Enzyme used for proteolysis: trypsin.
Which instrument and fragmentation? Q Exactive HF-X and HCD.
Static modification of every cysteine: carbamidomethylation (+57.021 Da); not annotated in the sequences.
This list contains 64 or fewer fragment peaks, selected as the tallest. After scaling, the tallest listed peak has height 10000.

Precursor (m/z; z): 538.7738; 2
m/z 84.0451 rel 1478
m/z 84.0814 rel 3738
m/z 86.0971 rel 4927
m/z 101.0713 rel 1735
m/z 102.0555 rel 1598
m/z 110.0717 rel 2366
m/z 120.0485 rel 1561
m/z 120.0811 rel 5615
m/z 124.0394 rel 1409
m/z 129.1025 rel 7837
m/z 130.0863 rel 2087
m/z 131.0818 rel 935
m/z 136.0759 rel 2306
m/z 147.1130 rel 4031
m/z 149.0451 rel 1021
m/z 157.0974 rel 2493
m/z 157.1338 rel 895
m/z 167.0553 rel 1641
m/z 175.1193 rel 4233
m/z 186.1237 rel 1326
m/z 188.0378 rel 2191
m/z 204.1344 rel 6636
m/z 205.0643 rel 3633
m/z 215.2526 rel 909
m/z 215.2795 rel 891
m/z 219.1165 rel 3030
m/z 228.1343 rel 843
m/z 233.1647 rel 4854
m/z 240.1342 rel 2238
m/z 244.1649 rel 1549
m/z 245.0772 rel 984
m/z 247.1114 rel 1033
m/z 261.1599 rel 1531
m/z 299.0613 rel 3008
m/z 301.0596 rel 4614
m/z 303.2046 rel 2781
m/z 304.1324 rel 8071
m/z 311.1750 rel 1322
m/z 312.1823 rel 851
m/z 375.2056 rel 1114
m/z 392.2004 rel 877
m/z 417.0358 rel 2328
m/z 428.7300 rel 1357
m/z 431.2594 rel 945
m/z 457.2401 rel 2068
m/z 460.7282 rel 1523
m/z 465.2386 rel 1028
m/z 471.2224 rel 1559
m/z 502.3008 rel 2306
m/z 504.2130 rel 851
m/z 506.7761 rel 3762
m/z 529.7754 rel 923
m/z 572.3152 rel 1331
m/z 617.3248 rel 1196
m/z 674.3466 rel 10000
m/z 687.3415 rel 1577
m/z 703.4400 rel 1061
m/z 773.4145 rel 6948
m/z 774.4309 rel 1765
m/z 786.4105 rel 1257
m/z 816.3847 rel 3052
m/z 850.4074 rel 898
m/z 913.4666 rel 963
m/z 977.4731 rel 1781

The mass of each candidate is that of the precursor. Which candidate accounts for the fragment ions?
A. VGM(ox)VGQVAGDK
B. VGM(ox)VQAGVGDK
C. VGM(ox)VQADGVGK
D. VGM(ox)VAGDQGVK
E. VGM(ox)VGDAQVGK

E, VGM(ox)VGDAQVGK.

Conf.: 0.99
Explained peaks:
- 147.1130: y(1)
- 204.1344: y(2)
- 303.2046: y(3)
- 431.2594: y(4)
- 502.3008: y(5)
- 617.3248: y(6)
- 674.3466: y(7)
- 773.4145: y(8)
- 460.7282: y(9)(2+)
- 977.4731: y(10)
- 157.0974: b(2)
- 304.1324: b(3)
- 130.0863: y(1)-17
- 186.1237: y(2)-18
- 428.7300: y(9)-64(2+)
- 240.1342: b(3)-64
- 129.1025: a(2)
- 506.7761: prec-64(2+)
- 84.0451: imm Q-17
- 84.0814: imm K-17
- 101.0713: imm Q